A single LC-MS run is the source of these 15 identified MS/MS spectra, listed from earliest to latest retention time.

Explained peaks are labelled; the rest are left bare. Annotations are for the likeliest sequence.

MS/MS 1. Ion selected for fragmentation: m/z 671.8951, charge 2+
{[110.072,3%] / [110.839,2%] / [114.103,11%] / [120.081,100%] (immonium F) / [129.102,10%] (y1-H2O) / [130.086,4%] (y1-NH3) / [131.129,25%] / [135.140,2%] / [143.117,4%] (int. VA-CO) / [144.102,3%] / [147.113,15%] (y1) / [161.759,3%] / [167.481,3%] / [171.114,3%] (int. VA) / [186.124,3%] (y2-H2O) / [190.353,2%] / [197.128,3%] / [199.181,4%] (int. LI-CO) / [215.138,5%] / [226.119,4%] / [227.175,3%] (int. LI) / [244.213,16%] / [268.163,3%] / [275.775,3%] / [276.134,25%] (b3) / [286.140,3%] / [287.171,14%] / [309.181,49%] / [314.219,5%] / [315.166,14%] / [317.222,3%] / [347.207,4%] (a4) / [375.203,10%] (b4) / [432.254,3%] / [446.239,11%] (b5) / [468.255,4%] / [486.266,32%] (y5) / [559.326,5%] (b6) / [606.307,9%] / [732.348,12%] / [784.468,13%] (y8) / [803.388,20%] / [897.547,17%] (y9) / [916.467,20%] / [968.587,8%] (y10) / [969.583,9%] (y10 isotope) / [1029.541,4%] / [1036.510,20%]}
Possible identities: {"AGFVALIGKPNAGK": 0.90}

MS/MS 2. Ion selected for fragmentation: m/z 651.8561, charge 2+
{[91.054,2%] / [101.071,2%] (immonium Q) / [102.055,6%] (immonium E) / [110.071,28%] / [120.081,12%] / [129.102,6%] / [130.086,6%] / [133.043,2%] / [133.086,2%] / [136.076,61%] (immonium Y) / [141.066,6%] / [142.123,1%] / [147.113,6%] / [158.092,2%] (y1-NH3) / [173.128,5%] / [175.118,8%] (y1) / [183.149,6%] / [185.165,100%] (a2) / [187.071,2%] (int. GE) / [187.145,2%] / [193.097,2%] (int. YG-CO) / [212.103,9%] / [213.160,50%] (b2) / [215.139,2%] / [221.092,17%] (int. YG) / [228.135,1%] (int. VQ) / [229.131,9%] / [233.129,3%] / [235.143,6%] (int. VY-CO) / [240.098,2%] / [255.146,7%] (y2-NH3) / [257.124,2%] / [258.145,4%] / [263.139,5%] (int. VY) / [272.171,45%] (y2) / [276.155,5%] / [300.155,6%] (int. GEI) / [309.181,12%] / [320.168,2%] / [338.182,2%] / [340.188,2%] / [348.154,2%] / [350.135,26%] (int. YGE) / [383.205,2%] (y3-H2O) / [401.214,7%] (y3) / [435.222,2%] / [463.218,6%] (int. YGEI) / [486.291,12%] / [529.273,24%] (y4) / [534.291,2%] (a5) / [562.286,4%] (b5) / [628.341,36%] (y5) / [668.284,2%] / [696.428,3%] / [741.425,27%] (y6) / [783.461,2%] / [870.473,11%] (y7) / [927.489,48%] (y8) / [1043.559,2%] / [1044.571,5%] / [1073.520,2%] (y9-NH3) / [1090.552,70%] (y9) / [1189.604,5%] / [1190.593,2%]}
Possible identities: {"IVYGEIVQEPR": 0.99}

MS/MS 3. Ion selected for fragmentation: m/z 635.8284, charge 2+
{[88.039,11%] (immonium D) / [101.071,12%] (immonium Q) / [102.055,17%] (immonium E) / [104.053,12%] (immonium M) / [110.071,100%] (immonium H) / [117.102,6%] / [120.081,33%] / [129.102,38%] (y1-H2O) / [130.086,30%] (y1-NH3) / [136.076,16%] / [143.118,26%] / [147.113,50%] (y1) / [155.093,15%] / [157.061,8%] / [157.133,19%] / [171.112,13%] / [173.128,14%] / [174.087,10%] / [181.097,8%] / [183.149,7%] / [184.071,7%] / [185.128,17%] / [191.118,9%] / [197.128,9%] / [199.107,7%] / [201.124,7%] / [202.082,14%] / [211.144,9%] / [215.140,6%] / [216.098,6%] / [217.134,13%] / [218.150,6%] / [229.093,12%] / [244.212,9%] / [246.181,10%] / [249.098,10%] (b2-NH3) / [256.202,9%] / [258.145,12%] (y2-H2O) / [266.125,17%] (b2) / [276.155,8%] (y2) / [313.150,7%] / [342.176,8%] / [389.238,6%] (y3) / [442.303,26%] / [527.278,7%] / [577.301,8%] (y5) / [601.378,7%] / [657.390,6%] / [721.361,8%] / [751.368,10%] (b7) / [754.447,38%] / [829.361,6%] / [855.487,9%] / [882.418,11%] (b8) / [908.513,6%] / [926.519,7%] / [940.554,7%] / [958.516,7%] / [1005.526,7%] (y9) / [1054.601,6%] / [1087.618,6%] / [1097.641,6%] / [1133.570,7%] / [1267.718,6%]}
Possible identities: {"HQDLSLGMLEK": 0.99}

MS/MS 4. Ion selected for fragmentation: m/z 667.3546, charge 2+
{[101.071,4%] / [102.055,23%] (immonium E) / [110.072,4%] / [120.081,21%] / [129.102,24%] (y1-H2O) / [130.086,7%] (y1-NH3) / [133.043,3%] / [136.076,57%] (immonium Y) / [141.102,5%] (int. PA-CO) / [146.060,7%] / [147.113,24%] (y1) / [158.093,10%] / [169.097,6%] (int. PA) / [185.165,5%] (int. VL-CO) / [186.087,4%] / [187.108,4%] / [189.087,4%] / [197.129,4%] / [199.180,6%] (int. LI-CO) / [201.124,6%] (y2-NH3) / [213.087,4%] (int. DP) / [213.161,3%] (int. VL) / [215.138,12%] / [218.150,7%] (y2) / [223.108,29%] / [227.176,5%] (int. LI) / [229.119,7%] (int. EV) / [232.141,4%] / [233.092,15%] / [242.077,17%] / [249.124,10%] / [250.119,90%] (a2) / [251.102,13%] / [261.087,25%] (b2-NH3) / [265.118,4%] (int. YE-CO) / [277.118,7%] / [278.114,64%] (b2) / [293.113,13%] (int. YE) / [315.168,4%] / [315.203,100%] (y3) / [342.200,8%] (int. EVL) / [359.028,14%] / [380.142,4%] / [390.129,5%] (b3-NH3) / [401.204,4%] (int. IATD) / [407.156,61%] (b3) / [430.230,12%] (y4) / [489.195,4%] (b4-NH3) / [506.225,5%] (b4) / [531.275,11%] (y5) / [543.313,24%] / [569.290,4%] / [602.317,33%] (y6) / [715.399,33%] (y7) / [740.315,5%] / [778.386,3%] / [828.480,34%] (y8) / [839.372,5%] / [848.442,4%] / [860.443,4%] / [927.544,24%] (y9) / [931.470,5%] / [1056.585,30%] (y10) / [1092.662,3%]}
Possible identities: {"NYEVLIATDPAK": 0.99}

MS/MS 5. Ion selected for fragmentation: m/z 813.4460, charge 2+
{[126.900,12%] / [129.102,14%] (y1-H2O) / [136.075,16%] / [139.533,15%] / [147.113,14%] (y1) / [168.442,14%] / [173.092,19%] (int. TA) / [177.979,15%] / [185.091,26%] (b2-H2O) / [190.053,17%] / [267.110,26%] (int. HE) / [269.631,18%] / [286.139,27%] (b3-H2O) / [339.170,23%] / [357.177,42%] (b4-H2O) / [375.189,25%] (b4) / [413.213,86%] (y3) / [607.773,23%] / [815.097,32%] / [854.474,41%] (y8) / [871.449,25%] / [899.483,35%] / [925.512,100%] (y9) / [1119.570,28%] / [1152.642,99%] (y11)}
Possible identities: {"TTTAVNLAASLAVHEK": 0.90}

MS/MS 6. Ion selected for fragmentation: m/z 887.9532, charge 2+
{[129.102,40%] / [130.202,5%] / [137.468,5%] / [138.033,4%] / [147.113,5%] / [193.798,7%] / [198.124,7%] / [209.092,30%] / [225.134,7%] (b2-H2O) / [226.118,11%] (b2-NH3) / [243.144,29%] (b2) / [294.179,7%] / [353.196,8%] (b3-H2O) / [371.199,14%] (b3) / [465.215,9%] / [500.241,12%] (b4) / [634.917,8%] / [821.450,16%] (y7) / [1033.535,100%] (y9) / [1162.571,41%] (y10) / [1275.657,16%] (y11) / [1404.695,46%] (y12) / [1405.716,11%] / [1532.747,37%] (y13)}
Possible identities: {"NKQEIEPDIFIESGR": 0.90}

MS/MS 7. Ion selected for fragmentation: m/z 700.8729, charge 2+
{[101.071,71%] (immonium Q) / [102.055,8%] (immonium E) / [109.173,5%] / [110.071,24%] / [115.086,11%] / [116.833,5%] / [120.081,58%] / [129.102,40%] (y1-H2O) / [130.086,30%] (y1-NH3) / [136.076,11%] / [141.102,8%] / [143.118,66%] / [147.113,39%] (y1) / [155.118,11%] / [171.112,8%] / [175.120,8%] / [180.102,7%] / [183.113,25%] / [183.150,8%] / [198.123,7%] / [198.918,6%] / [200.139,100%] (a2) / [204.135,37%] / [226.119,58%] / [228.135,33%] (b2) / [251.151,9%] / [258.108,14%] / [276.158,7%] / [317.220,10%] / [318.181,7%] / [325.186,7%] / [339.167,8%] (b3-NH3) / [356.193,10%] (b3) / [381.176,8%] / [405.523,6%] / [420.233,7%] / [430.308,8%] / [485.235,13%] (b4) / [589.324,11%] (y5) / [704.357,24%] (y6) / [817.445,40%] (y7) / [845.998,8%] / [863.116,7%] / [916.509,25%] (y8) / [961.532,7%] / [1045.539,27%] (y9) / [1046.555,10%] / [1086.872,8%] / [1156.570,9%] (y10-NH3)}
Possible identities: {"NLQEVLDNNTLK": 0.99}

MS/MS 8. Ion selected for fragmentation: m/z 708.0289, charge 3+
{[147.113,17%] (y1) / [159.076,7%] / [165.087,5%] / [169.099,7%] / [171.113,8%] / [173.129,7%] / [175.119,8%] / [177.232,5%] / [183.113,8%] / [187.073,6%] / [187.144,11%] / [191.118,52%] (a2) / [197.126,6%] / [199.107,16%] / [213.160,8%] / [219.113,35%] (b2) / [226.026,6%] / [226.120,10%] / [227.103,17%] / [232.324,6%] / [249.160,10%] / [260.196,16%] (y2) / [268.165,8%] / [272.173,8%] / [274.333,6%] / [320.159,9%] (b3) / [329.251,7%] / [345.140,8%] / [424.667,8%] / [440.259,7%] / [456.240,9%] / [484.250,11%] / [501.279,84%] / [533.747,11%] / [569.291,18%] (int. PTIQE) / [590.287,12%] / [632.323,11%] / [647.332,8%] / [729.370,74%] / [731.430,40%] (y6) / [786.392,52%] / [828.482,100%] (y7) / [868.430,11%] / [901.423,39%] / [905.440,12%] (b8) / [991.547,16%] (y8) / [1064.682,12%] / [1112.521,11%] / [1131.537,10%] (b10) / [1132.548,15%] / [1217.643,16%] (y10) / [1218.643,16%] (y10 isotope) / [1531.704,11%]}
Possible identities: {"FATLDKNDPEYPTIQEIK": 0.90}

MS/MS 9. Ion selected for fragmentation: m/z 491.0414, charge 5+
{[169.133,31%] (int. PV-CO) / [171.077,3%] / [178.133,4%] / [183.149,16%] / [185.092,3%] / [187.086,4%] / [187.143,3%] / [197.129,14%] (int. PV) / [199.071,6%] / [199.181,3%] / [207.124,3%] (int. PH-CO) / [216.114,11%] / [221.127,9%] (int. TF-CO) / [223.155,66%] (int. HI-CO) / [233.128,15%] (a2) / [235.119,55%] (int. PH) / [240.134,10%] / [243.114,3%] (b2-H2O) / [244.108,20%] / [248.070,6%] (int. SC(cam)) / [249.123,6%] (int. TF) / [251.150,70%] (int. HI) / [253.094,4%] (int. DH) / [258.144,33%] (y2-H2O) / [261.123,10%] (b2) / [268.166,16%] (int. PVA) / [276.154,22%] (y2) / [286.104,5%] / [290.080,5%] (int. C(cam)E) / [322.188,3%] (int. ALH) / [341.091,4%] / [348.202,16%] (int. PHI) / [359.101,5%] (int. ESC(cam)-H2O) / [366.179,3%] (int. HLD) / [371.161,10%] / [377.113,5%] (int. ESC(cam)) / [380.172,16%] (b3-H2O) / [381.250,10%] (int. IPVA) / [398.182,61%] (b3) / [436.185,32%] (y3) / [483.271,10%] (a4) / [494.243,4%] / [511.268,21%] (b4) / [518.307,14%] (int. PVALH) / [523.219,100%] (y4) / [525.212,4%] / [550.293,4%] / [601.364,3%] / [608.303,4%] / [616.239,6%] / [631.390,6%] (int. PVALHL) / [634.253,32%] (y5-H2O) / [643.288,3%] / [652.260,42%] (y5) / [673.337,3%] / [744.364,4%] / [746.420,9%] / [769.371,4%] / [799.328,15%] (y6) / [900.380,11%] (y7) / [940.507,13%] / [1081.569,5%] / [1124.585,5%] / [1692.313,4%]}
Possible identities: {"YPHIPVALHLDHGTTFESC(cam)EK": 0.90}

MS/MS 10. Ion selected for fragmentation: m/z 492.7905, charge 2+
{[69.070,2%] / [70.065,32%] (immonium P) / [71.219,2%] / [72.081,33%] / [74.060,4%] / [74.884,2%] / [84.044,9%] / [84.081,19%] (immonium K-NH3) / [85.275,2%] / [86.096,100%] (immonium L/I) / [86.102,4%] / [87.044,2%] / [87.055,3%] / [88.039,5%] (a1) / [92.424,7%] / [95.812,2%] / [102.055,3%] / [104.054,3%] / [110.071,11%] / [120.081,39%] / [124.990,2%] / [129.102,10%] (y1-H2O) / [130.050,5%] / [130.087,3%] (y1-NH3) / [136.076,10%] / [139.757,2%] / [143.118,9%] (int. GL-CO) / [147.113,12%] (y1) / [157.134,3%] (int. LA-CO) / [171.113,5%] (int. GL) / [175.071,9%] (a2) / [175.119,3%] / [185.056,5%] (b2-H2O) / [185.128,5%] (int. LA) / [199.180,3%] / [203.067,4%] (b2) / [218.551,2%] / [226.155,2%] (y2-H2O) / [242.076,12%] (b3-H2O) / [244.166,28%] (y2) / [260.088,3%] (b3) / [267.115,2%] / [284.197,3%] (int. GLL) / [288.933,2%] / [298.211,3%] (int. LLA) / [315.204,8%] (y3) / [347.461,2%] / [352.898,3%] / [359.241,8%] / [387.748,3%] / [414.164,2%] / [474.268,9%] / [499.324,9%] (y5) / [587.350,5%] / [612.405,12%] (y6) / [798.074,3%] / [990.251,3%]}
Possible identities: {"DSGLLALAPK": 0.99}

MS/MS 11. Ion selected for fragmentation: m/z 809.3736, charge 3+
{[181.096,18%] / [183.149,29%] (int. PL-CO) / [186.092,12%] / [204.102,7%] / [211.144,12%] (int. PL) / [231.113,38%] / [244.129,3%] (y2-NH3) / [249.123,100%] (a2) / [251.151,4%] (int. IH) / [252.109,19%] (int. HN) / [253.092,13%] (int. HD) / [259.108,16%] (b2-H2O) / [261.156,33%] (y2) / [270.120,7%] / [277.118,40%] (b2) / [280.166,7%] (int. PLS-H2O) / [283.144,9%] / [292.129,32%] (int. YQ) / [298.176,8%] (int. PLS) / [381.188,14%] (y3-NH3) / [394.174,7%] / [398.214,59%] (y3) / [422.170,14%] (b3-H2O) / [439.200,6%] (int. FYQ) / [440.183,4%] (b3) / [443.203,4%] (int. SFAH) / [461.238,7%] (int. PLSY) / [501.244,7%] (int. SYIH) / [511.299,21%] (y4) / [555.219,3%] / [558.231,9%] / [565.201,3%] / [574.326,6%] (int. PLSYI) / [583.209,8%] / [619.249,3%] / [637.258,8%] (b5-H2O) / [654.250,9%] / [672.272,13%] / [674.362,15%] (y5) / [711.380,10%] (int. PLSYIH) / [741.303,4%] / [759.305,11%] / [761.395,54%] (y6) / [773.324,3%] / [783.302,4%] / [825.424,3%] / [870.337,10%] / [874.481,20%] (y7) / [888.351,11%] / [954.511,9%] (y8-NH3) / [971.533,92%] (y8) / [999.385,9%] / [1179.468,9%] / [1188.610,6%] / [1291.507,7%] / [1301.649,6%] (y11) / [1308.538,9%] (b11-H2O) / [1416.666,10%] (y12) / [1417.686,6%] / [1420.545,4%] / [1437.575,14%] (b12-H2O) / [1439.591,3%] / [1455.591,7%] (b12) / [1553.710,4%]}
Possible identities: {"EFYQSFAHDNSEPLSYIHNK": 0.99}

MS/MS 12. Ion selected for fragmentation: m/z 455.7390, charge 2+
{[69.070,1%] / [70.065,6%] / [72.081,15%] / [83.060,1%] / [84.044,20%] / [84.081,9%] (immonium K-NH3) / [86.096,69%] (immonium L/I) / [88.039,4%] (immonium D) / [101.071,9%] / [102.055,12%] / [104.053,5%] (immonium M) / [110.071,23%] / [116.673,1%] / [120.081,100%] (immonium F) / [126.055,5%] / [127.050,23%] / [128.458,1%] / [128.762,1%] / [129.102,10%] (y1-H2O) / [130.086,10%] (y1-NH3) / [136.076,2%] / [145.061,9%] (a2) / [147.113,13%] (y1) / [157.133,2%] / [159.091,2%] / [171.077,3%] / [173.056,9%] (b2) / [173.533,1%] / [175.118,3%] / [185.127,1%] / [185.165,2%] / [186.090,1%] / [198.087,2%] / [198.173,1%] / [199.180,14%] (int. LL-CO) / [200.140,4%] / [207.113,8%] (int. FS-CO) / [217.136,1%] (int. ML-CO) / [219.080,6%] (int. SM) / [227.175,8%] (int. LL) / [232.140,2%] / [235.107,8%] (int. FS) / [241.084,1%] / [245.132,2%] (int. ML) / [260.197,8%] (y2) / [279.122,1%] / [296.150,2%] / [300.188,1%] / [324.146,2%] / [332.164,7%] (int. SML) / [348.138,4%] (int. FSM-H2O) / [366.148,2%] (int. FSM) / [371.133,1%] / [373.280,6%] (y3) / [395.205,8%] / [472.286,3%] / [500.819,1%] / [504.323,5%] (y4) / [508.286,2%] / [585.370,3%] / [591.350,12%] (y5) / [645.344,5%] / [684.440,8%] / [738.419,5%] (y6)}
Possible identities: {"GDFSMLLK": 0.99}

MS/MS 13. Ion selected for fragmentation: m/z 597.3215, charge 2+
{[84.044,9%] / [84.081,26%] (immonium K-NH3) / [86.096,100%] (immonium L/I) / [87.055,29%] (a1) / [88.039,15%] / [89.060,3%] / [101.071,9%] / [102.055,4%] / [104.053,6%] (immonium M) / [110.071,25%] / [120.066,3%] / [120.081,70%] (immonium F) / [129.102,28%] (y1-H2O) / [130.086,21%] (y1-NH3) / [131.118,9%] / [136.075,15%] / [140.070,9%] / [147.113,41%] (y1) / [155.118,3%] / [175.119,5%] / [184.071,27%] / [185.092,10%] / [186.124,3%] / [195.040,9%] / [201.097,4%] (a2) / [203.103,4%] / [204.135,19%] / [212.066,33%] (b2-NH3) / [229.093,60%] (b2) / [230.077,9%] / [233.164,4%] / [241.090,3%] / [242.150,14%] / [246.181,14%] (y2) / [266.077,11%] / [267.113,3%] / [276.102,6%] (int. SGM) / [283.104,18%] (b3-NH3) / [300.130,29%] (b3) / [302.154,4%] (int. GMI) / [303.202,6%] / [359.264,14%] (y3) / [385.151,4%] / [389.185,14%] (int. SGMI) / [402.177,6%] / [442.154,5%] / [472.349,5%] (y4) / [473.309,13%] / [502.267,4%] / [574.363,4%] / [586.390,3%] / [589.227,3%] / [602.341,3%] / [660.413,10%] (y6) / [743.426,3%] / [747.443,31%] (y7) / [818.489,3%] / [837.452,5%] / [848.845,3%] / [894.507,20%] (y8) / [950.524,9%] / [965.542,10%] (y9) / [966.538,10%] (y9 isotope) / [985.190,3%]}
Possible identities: {"NNAFSGMILVK": 0.99}

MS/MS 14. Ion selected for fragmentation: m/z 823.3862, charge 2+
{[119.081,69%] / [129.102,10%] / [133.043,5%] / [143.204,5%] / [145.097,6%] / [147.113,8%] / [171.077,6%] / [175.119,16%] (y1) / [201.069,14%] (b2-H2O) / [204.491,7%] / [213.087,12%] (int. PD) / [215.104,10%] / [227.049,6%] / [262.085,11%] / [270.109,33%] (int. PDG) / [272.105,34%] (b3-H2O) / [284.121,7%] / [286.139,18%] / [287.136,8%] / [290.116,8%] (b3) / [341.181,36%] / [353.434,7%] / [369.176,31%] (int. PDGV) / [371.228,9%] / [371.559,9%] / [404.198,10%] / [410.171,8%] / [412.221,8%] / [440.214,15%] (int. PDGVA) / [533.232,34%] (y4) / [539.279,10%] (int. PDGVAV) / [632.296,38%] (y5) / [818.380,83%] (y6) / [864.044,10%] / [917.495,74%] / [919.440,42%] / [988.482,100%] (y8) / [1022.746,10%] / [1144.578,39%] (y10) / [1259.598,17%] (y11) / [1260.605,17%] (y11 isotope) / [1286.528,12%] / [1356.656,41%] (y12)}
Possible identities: {"MSAPDGVAVWVNEDR": 0.99}

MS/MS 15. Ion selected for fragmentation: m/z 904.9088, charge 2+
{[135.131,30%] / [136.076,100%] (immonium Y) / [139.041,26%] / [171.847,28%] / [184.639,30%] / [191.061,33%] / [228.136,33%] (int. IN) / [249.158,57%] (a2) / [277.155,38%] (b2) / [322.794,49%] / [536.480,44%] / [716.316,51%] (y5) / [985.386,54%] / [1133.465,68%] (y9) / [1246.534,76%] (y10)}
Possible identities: {"IYSAQINDGMC(cam)YAFR": 0.90}

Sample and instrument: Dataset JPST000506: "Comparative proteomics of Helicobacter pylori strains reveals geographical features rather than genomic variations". Peptides were produced with trypsin as the protease.